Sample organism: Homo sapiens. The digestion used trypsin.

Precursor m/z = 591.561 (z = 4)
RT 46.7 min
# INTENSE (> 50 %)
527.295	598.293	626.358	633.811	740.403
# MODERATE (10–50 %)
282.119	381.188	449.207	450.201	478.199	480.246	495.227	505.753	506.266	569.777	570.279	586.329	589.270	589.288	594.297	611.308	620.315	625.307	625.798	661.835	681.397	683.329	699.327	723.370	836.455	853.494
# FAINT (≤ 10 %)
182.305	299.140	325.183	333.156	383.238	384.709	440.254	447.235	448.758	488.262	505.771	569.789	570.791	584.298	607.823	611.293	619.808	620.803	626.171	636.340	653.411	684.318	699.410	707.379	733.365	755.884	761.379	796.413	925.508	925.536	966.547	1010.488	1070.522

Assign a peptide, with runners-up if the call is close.
  EYRPHLVDQGAMLLNVSGHVK: confident, 99%

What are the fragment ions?
282.119 int SGH
333.156 b5-H2O++
381.188 int VSGH
383.238 y3
440.254 y4
449.207 b3
505.753 b8++
527.295 y5
569.789 b9++
589.288 b10-H2O++
598.293 b10++
625.307 b11-NH3++
626.358 y6
633.811 b11++
683.329 b5
699.327 b12++
723.370 y7-NH3
740.403 y7
755.884 b13++
796.413 b6
836.455 y8-NH3
853.494 y8
1010.488 b8

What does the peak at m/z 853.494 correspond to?
m/z 853.494 corresponds to y8, i.e. the last 8 residues (LNVSGHVK), charge 1+.